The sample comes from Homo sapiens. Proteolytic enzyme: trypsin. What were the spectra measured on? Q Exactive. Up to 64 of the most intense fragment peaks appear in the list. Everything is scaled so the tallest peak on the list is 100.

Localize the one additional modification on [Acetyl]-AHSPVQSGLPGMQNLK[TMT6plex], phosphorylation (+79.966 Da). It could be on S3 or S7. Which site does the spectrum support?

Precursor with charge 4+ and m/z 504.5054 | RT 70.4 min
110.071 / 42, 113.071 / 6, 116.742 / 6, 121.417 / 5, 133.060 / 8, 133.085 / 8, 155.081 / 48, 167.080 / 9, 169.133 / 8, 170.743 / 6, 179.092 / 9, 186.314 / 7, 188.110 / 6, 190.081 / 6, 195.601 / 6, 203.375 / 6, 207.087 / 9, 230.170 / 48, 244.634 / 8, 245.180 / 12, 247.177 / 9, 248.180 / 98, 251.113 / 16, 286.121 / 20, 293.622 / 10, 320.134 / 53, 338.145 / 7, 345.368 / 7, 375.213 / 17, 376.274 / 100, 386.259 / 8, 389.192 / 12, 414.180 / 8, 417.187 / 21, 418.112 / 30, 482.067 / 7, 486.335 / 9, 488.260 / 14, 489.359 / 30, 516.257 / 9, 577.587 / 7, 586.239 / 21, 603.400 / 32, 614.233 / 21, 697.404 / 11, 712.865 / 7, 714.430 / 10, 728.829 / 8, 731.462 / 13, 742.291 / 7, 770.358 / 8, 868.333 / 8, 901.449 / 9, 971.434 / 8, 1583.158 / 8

Modified at S3: [Acetyl]-AHS[Phospho]PVQSGLPGMQNLK[TMT6plex]. Ion evidence (b3 at 418.112, b5 at 614.233 and b6 at 742.291) fits S3, not S7.

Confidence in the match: 0.99
Fragment assignments:
m/z 376.27: y1
m/z 489.36: y2
m/z 603.40: y3
m/z 731.46: y4
m/z 251.11: b2
m/z 418.11: b3
m/z 614.23: b5
m/z 742.29: b6
m/z 714.43: y4-NH3
m/z 320.13: b3-H3PO4
m/z 417.19: b4-H3PO4
m/z 516.26: b5-H3PO4
m/z 868.33: b8-H2O
m/z 901.45: b9-H3PO4
m/z 586.24: a5
m/z 155.08: internal-PG
m/z 286.12: internal-PGM
m/z 414.18: internal-PGMQ
m/z 110.07: immonium H
m/z 230.17: intact tag